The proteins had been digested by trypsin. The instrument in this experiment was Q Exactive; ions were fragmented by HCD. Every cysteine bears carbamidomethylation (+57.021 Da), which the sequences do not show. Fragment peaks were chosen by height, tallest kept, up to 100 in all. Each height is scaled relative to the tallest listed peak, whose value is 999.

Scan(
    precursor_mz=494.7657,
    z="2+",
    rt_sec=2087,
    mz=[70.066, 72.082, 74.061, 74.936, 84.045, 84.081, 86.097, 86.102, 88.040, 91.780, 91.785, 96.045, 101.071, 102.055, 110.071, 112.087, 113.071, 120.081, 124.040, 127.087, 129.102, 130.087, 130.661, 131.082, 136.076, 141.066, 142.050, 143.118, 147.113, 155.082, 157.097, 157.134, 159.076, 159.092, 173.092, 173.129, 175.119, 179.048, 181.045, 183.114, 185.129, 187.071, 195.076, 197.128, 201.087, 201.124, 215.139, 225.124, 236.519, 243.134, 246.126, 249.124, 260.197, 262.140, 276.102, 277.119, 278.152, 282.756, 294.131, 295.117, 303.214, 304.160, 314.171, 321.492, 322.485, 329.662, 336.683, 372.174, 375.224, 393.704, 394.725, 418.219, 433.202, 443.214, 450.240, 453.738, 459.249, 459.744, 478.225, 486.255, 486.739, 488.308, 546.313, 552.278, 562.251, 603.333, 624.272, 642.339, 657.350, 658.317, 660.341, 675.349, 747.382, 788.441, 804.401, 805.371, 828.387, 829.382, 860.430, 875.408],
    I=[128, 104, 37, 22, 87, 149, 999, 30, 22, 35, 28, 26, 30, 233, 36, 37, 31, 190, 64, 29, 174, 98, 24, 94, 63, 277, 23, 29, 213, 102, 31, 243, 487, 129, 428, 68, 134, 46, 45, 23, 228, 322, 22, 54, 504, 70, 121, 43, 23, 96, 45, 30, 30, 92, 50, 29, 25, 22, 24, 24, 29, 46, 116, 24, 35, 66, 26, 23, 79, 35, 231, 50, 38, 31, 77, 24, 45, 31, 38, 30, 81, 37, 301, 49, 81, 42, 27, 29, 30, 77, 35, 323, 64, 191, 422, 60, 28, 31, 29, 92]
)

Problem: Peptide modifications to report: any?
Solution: None.

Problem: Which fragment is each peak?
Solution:
ion	m/z
imm(L/I)	86.10
b2	201.09
a2	173.09
y4	546.31
imm(E)	102.06
y6^2	394.73
y1	147.11
y6	788.44
y1-H2O	129.10
imm(K-NH3)	84.08
imm(W)	159.09
b3	314.17
y1-NH3	130.09
imm(E-H2O)	84.05
y7-H2O^2	450.24
y7^2	459.25
imm(R-NH3)	112.09
b4	443.21
precursor-NH3^2	486.26
y5-H2O	657.35
y2	303.21
internal ELE	372.17

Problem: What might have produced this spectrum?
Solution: AELEGWRK (confident, 99%)

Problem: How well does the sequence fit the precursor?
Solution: The calculated value is m/z 494.7642, and the resulting error is +3.1 ppm.

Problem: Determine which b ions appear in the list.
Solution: b2, b3 and b4.

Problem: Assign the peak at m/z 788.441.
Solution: m/z 788.441, ion y6, the last 6 residues (LEGWRK), charge 1+.